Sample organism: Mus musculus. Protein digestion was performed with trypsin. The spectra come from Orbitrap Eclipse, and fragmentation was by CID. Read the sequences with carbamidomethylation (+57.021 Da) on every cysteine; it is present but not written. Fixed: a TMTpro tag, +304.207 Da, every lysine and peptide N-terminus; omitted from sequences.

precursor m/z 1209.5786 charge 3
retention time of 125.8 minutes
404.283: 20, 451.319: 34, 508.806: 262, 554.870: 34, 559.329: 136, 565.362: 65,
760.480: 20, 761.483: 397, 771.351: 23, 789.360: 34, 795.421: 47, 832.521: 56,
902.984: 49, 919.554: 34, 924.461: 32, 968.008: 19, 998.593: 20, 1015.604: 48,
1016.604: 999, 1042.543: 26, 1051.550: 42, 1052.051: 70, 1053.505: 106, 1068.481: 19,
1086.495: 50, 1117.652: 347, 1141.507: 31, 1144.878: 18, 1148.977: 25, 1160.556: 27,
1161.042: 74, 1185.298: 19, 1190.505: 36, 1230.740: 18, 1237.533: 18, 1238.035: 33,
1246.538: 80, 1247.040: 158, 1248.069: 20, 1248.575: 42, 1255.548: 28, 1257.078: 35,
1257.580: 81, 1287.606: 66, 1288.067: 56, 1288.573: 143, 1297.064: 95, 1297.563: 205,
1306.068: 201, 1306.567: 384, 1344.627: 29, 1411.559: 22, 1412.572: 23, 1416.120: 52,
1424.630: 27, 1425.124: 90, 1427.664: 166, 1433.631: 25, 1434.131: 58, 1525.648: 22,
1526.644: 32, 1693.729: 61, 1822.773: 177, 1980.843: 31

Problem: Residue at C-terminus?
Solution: K = lysine.

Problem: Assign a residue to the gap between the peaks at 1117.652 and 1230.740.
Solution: The residue matching the gap of 113.088 is leucine or isoleucine (L/I), residue mass 113.084.

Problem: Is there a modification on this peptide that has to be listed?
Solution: Yep: phosphorylation on T10.

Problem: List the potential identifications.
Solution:
1. VEFDEEFSGT[+79.9663]PAEGTGEETLTPSAPVNK: 98%

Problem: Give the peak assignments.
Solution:
404.28 → b1+
451.32 → y1+
508.81 → y7++
559.33 → y8++
565.36 → y2+
761.48 → y4+
795.42 → b4+
832.52 → y5+
902.98 → y15++
919.55 → y6+
924.46 → b5+
998.59 → y7-H2O+
1016.60 → y7+
1042.54 → y18-H2O++
1051.55 → y18++
1052.05 → y18++ isotope
1053.51 → b6+
1117.65 → y8+
1230.74 → y9+
1287.61 → b8+
1344.63 → b9+
1427.66 → b10-H3PO4+
1525.65 → b10+
1526.64 → b10+ isotope
1693.73 → b12+
1822.77 → b13+
1980.84 → b15+